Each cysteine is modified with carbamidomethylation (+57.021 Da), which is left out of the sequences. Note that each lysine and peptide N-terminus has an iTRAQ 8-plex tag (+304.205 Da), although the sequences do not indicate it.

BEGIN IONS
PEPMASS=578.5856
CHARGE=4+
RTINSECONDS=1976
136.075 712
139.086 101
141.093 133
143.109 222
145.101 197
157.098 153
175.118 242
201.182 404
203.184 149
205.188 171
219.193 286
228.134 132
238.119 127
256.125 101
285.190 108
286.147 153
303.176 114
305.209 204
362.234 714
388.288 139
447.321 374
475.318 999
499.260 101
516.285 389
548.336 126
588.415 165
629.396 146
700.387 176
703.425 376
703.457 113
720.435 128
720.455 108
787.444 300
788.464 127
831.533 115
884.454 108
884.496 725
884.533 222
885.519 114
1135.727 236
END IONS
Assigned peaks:
y_1 +R 175.118
y_2 +Q 303.176
y_4 +NV 516.285
y_7 +SAI 787.444
y_8 +P 884.496
b_1 +G 362.234
b_2 +L 475.318
b_4 +ID 703.425
b_5 +K 1135.727
y_2-17 286.147
y_4-17 499.260
a_2 447.321
internal IN 228.134
internal DK 548.336
imm(Y) 136.075
whole tag 305.209
Assignment: GLIDKYEPSAINVQR - 0.99
PTMs: only the fixed ones
Molecular formula: C89[13C]14H171N27[15N]2O30
Cleavages seen: 9 of 14
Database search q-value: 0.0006
Measured neutral mass: 2310.313 Da
Residues the ladder does not order: I3-D4, Y6-E7, S9-I11, N12-V13

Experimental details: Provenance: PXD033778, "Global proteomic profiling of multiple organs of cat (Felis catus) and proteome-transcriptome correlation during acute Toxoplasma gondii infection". Material from Felis catus was analysed. Sample details: time: 7 days post-infection. The proteins underwent trypsin digestion. The mass spectrometer used for acquisition was TripleTOF 5600.